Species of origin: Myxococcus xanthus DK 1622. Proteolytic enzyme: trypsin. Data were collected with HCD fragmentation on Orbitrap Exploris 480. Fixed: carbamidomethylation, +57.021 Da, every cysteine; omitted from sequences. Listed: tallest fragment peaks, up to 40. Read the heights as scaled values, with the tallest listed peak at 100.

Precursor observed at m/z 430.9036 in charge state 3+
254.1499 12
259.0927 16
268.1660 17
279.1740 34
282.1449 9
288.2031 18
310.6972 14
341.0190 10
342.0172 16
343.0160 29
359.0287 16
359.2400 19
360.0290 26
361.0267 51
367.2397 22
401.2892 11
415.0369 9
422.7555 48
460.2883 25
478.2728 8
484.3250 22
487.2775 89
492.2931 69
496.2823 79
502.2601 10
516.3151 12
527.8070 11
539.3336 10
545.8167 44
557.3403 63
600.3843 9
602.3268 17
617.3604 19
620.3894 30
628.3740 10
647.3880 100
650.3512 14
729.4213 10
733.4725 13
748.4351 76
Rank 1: EAVEELKGFLR
Match probability: 90%
Formula: C58H95N15O18
Theoretical neutral mass: 1289.6980 Da
Precursor error: -6.9 ppm
Share of listed intensity explained: 40%
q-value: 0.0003
Species: Myxococcus xanthus
Neutral mass: 1289.689 Da
Peak identities: 282.1449 -> b3-H2O; 288.2031 -> y2; 310.6972 -> y5 2+; 367.2397 -> y6 2+; 422.7555 -> y7-H2O 2+; 487.2775 -> y8-H2O 2+; 492.2931 -> y4; 496.2823 -> y8 2+; 502.2601 -> b9 2+; 545.8167 -> y9 2+; 620.3894 -> y5; 733.4725 -> y6
Likely interfering peptide: ATILYTAPTAIR, 3+, precursor 430.92. Ions: 359.2400 -> y3; 460.2883 -> y4; 557.3403 -> y5; 628.3740 -> y6; 729.4213 -> y7